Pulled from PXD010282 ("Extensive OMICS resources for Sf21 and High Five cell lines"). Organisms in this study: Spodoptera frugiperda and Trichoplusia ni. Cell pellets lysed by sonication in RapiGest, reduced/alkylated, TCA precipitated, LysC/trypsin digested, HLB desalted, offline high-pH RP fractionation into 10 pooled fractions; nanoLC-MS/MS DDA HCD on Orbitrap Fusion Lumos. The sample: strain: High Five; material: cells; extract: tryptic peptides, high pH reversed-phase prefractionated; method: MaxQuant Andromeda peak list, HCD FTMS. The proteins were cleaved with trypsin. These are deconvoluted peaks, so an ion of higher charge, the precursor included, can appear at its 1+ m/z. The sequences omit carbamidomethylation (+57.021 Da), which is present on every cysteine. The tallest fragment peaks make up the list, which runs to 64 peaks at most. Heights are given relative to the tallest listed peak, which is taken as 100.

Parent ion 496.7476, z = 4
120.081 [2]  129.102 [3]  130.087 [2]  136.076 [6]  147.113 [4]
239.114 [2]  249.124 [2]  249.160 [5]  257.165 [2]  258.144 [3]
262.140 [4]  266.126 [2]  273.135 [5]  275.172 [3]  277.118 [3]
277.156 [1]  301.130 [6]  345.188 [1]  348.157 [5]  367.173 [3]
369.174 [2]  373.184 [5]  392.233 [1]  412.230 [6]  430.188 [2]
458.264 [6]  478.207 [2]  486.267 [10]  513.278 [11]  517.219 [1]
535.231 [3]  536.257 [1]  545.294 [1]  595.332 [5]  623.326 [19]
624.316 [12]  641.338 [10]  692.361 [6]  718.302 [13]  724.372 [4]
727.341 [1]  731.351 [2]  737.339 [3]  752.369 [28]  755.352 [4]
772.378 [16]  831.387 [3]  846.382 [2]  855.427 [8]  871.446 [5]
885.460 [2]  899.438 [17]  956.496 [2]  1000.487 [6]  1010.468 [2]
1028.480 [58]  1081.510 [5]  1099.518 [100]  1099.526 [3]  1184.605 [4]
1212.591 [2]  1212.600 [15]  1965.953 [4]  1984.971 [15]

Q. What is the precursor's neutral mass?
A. By the relation M = (m/z − 1.00728) × 4, M is 1982.961 Da.

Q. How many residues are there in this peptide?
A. Number of residues: 16.

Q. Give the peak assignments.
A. 147.113 y(1) +K; 275.172 y(2) +Q; 412.230 y(3) +H; 513.278 y(4) +T; 641.338 y(5) +Q; 772.378 y(6) +M; 885.460 y(7) +L; 956.496 y(8) +A; 373.184 b(3) +RSE; 486.267 b(4) +L; 623.326 b(5) +H; 752.369 b(6) +E; 899.438 b(7) +F; 1028.480 b(8) +E; 1099.518 b(9) +A; 1212.600 b(10) +L; 129.102 y(1)-H2O; 130.087 y(1)-NH3; 258.144 y(2)-NH3; 624.316 y(5)-NH3; 755.352 y(6)-NH3; 1010.468 b(8)-H2O; 1081.510 b(9)-H2O; 345.188 a(3); 595.332 a(5); 724.372 a(6); 871.446 a(7); 1000.487 a(8); 1184.605 a(10); 239.114 internal TH; 249.124 internal EF-CO; 266.126 internal HQ; 277.118 internal EF; 348.157 internal FEA; 367.173 internal QTH; 120.081 immonium F

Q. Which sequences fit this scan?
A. RSELHEFEALMQTHQK
Match confidence: 99%

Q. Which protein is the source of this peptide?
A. COP9 signalosome complex subunit 4 (SFRICE_000370, A0A2H1WH71, Spodoptera frugiperda), residues 292 to 307; it is shared, with other genes numbering 2.

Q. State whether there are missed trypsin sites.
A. Yes, 1; the enzyme did not cut after R1.